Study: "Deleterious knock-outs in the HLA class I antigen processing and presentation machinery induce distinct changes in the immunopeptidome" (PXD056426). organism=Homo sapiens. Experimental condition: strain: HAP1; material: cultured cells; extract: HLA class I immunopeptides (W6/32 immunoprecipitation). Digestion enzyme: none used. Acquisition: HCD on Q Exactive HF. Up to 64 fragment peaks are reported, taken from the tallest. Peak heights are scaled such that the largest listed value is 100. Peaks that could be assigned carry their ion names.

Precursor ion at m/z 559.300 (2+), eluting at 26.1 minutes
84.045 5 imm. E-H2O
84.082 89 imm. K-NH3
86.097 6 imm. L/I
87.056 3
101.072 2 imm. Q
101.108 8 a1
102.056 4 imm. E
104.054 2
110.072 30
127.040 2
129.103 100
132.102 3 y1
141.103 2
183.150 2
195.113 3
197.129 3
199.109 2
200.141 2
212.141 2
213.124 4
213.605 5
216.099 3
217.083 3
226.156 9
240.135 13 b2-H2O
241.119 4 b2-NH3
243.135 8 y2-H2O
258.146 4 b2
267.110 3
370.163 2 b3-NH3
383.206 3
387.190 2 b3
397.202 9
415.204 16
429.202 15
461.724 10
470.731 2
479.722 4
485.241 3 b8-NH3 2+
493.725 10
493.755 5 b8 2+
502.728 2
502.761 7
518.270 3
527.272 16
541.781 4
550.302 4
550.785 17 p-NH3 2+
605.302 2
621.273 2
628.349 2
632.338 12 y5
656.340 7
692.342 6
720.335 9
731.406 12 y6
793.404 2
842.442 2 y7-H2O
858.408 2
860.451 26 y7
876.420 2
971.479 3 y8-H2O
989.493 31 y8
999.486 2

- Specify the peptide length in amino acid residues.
  A total of 9 residues.

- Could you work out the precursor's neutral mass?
  The neutral mass is 1116.585 Da, from (m/z − 1.00728) × 2.

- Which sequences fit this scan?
  KEEVSRQEL
Probability correct: 99%